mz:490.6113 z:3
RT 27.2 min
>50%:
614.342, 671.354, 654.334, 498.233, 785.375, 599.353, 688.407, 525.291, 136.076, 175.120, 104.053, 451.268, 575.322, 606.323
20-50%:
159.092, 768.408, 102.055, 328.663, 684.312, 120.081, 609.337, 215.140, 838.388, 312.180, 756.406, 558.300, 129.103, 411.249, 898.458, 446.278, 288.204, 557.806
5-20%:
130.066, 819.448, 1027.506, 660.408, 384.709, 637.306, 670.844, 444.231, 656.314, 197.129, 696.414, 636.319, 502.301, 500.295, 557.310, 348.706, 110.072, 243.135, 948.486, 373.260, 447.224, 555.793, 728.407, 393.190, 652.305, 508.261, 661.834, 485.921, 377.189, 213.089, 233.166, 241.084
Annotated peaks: y(1) +R at 175.12; y(3) +VV at 373.26; y(4) +E at 502.30; y(5) +P at 599.35; y(6) +P at 696.41; y(6)^2 at 348.71; y(9)^2 +DK[+27.9949]F at 557.81; y(10)^2 +L at 614.34; b(2) +EI at 243.14; a(1) at 102.06; a(2) at 215.14; imm(F) at 120.08
Best candidate: EILDK[+27.9949]FPPEVVR, probability 60%
Precursor neutral mass: 1468.812 Da

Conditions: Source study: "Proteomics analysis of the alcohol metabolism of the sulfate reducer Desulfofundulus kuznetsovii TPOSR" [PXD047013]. Origin (species): Desulfofundulus sp. TPOSR. The sample: strain: TPOSR (DSM 110707); genome: GCF_011393055.1; material: cells; treatment: lactate (20 mM) as electron donor; time: mid-exponential phase. The peptides come from proteins digested with trypsin. Spectra were acquired by HCD fragmentation; the instrument was Orbitrap Exploris 480.